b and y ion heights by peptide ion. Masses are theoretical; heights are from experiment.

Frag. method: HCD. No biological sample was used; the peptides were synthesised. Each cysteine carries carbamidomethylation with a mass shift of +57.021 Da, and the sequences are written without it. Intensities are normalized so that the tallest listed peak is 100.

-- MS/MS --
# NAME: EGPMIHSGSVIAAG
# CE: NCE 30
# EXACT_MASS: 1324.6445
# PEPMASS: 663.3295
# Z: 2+
#	mz	Relative intensity	label
1	147.076	45	y2
2	187.071	3	b2
3	218.114	29	y3
4	284.124	2	b3
5	331.198	5	y4
6	415.165	2	b4
7	448.700	6	b9^2+
8	498.234	39	b10^2+
9	528.249	4	b5
10	554.776	32	b11^2+
11	590.295	16	b12^2+
12	625.814	2	b13^2+
13	665.308	9	b6
14	752.340	7	b7
15	798.410	4	y9
16	896.393	23	b9
17	911.495	2	y10
18	995.461	100	b10
19	1108.546	50	b11
20	1179.583	24	b12

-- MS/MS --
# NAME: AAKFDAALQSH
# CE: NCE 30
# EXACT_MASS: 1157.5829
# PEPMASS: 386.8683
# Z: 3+
#	mz	Relative intensity	label
1	143.081	11	b2
2	156.077	100	y1
3	186.087	4	y3^2+
4	242.629	10	y4^2+
5	243.109	87	y2
6	267.140	6	b5^2+
7	271.176	5	b3
8	278.148	2	y5^2+
9	302.658	3	b6^2+
10	371.167	29	y3
11	418.245	8	b4
12	484.251	42	y4
13	508.762	3	y9^2+
14	533.272	44	b5
15	544.280	3	y10^2+
16	555.289	14	y5
17	604.309	47	b6
18	626.326	3	y6
19	675.346	24	b7
20	741.353	4	y7
21	888.421	5	y8

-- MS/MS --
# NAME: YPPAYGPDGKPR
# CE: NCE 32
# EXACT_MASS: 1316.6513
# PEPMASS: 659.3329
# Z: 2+
#	mz	Relative intensity	label
1	175.119	2	y1
2	261.123	21	b2
3	272.172	2	y2
4	358.176	2	b3
5	429.213	7	b4
6	445.230	3	y8^2+
7	457.288	14	y4
8	529.275	23	y10^2+
9	577.801	97	y11^2+
10	592.277	4	b5
11	669.368	6	y6
12	726.389	17	y7
13	889.453	15	y8
14	960.490	10	y9
15	1057.542	100	y10

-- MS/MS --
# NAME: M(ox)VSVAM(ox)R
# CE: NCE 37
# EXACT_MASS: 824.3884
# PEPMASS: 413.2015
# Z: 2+
#	mz	Relative intensity	label
1	175.119	100	y1
2	247.111	41	b2
3	322.154	14	y2
4	334.143	14	b3
5	339.684	9	y6^2+
6	393.191	59	y3
7	492.260	23	y4
8	579.292	82	y5
9	678.360	9	y6

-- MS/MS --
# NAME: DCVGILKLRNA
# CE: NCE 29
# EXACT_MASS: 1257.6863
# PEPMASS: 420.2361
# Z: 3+
#	mz	Relative intensity	label
1	276.065	21	b2
2	301.193	6	y5^2+
3	357.735	22	y6^2+
4	360.199	6	y3
5	414.277	7	y7^2+
6	432.155	3	b4
7	442.787	100	y8^2+
8	473.283	25	y4
9	492.322	86	y9^2+
10	572.337	13	y10^2+
11	601.378	26	y5
12	714.462	18	y6
13	884.568	5	y8

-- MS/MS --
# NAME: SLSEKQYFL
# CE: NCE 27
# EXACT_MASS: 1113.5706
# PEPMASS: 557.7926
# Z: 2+
#	mz	Relative intensity	label
1	132.102	46	y1
2	201.123	54	b2
3	279.170	41	y2
4	288.155	5	b3
5	417.198	4	b4
6	418.711	3	b7^2+
7	545.293	7	b5
8	570.292	4	y4
9	673.352	25	b6
10	698.387	17	y5
11	827.430	7	y6
12	836.415	75	b7
13	914.462	100	y7
14	983.483	29	b8

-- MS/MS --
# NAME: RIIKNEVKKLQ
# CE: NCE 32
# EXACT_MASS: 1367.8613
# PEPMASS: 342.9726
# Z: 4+
#	mz	Relative intensity	label
1	147.076	37	y1
2	260.160	15	y2
3	270.192	100	b2
4	308.213	9	y5^2+
5	313.211	17	b5^2+
6	377.732	14	b6^2+
7	383.277	55	b3
8	388.255	31	y3
9	427.266	5	b7^2+
10	429.756	6	y7^2+
11	491.314	6	b8^2+
12	493.803	4	y8^2+
13	511.371	27	b4
14	516.350	25	y4
15	615.419	9	y5
16	625.414	7	b5
17	754.457	11	b6
18	853.525	6	b7
19	858.504	6	y7

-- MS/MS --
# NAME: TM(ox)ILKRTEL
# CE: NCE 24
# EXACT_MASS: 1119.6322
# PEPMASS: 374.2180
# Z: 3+
#	mz	Relative intensity	label
1	132.102	21	y1
2	249.090	13	b2
3	323.698	5	y5^2+
4	362.174	3	b3
5	380.240	23	y6^2+
6	430.755	2	b7^2+
7	436.782	98	y7^2+
8	495.276	20	b8^2+
9	510.300	100	y8^2+
10	518.293	5	y4
11	646.388	17	y5
12	759.472	15	y6

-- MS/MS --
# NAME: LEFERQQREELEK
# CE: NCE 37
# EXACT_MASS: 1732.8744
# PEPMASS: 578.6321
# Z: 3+
#	mz	Relative intensity	label
1	147.113	42	y1
2	243.134	21	b2
3	390.202	3	b3
4	518.282	2	y4
5	530.275	3	y8^2+
6	544.286	9	b8^2+
7	608.326	7	y9^2+
8	608.807	21	b9^2+
9	672.847	7	y10^2+
10	673.328	100	b10^2+
11	675.346	3	b5
12	729.870	28	b11^2+
13	746.381	36	y11^2+
14	794.392	61	b12^2+
15	803.405	35	b6
16	810.902	34	y12^2+
17	931.463	3	b7
18	1059.543	3	y8

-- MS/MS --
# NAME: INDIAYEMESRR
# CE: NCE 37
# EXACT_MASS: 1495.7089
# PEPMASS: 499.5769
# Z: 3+
#	mz	Relative intensity	label
1	175.119	56	y1
2	209.630	7	y3^2+
3	228.134	15	b2
4	274.151	1	y4^2+
5	331.220	2	y2
6	339.671	26	y5^2+
7	343.161	45	b3
8	404.193	14	y6^2+
9	418.252	15	y3
10	485.724	38	y7^2+
11	521.243	100	y8^2+
12	547.295	7	y4
13	577.785	98	y9^2+
14	635.298	64	y10^2+
15	678.335	13	y5
16	692.320	87	y11^2+
17	807.378	12	y6
18	970.441	12	y7
19	1041.478	11	y8
20	1154.562	2	y9